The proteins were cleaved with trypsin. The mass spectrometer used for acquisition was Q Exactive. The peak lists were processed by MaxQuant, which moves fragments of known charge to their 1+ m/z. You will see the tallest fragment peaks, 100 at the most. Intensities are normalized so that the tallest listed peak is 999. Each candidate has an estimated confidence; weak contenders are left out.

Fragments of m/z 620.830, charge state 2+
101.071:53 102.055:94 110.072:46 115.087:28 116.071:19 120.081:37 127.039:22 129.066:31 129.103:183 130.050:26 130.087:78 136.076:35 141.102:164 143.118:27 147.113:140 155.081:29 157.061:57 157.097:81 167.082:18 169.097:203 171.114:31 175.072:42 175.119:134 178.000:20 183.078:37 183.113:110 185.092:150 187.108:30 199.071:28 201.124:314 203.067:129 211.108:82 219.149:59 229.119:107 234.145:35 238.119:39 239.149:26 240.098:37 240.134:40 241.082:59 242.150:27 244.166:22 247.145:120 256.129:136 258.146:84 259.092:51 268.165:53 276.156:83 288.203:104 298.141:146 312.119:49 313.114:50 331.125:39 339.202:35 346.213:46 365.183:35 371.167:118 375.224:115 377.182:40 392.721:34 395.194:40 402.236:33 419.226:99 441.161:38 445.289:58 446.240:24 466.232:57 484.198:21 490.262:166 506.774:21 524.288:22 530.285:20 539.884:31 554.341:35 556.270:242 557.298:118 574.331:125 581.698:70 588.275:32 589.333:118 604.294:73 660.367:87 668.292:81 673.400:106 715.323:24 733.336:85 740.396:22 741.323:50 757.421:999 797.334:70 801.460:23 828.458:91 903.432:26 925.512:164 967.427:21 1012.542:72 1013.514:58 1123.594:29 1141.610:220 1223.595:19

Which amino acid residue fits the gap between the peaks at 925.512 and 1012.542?
That is a gap of 87.030, so it matches serine (S) (residue mass 87.032).

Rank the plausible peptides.
  EVSPAPAVAGQSK	0.99

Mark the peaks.
- y(8), 757.42
- a(2), 201.12
- y(1)-H2O, 129.10
- y(5), 490.26
- y(10), 925.51
- b(3)-H2O, 298.14
- y(1), 147.11
- int. SPA, 256.13
- y(6), 589.33
- b(2), 229.12
- y(4), 419.23
- a(1), 102.06
- y(9), 828.46
- y(7), 660.37
- b(2)-H2O, 211.11
- y(1)-NH3, 130.09
- y(11), 1012.54
- b(5)-H2O, 466.23
- immonium Q, 101.07
- int. PAV, 268.17
- b(4)-H2O, 395.19
- int. APA, 240.13
- int. SPA-H2O, 238.12
- int. APAV, 339.20
- y(2), 234.15
- int. AVA, 242.15
- y(8)-NH3, 740.40
- y(11)++, 506.77

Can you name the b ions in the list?
b2.

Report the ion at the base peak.
The m/z 757.421 peak is y(8), meaning the last 8 residues (PAVAGQSK), charge 1+.